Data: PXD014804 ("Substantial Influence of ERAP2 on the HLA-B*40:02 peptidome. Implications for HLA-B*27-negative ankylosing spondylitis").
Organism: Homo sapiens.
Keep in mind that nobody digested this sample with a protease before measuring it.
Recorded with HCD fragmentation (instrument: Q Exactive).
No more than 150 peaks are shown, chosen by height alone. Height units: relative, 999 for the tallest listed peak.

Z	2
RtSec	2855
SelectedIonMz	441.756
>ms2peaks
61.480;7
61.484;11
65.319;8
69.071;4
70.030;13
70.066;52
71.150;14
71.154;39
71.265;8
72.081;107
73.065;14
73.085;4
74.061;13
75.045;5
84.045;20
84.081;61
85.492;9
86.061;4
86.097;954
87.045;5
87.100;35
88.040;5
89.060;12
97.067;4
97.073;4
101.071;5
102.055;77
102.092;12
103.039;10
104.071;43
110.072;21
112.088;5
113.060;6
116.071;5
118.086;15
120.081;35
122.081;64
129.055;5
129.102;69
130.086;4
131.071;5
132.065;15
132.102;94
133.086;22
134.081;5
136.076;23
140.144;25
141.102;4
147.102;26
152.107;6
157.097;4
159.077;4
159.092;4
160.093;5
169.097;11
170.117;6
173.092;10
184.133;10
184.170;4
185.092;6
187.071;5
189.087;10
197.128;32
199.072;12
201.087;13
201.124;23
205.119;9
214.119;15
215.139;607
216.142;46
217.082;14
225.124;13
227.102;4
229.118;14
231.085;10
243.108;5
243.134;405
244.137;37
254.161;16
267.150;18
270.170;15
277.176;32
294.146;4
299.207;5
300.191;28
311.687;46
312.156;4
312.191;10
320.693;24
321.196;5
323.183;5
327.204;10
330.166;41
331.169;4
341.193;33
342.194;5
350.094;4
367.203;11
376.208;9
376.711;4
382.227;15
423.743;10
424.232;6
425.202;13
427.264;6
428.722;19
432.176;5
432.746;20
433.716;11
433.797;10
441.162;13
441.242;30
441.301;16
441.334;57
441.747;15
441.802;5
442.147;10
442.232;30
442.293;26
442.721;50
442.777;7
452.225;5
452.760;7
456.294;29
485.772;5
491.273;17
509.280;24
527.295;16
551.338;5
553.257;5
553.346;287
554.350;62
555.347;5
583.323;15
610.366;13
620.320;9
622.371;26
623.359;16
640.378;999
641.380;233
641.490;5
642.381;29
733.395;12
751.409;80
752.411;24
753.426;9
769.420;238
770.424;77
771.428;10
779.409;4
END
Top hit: LESPRPAL
Match probability: 99%
Formula: C39H67N11O12
Theoretical neutral mass: 881.4971 Da
Share of listed intensity explained: 76%
Cleavages seen: 6 of 7
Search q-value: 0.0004
Order taken from the database: P6-A7
Assignments:
* 70.066 = immonium P
* 84.045 = immonium E-H2O
* 86.097 = immonium L/I
* 87.100 = immonium L/I 13C
* 102.055 = immonium E
* 112.088 = immonium R-NH3
* 132.102 = y(1)
* 141.102 = int. PA-CO
* 157.097 = int. SP-CO
* 169.097 = int. PA
* 185.092 = int. SP
* 189.087 = int. ES-CO
* 199.072 = int. ES-H2O
* 215.139 = a(2)
* 216.142 = a(2) 13C
* 217.082 = int. ES
* 225.124 = b(2)-H2O
* 243.134 = b(2)
* 244.137 = b(2) 13C
* 254.161 = int. PR
* 277.176 = y(5)++
* 300.191 = y(3)
* 311.687 = y(6)-H2O++
* 312.156 = b(3)-H2O
* 312.191 = y(6)-H2O++ 13C
* 320.693 = y(6)++
* 321.196 = y(6)++ 13C
* 323.183 = int. SPR-H2O
* 330.166 = b(3)
* 331.169 = b(3) 13C
* 341.193 = int. SPR
* 342.194 = int. SPR 13C
* 367.203 = b(7)-H2O++
* 376.208 = b(7)++
* 376.711 = b(7)++ 13C
* 456.294 = y(4)
* 553.346 = y(5)
* 554.350 = y(5) 13C
* 583.323 = b(5)
* 622.371 = y(6)-H2O
* 640.378 = y(6)
* 641.380 = y(6) 13C
* 642.381 = y(6) 13C2
* 733.395 = b(7)-H2O
* 751.409 = b(7)
* 752.411 = b(7) 13C
* 769.420 = y(7)
* 770.424 = y(7) 13C
* 771.428 = y(7) 13C2